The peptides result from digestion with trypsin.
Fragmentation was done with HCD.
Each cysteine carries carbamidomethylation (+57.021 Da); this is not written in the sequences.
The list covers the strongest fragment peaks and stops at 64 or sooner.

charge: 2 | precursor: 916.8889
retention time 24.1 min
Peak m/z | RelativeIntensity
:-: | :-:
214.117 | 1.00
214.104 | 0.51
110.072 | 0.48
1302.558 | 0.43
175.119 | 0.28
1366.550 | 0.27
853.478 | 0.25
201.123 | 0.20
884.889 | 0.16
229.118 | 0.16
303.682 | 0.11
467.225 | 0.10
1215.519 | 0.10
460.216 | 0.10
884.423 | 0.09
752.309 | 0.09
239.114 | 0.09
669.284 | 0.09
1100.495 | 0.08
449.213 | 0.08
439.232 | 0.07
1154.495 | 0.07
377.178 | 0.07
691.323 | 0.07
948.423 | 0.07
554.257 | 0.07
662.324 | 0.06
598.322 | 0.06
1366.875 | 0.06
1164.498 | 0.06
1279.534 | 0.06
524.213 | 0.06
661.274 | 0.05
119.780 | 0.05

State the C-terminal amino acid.
Arginine, R.

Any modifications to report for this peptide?
Yes, this peptide carries oxidation on M13.

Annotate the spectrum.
{"175.119": "y1 +R", "377.178": "y3 +SD", "524.213": "y4 +M(+15.99)", "661.274": "y5 +H", "948.423": "y8 +SSL", "1164.498": "y10 +SE", "1279.534": "y11 +D", "1366.550": "y12 +S", "752.309": "y13++ +H", "229.118": "b2 +DL", "467.225": "b4 +TH", "554.257": "b5 +S", "669.284": "b6 +D", "460.216": "y4-CH4SO", "884.423": "y8-CH4SO", "1100.495": "y10-CH4SO", "1215.519": "y11-CH4SO", "1302.558": "y12-CH4SO", "449.213": "b4-H2O", "1154.495": "b11-H2O", "201.123": "a2", "439.232": "a4", "884.889": "p-CH4SO++", "239.114": "int TH", "110.072": "imm(H)"}

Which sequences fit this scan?
  DLTHSDSESSLHM(+15.99)SDR (99%)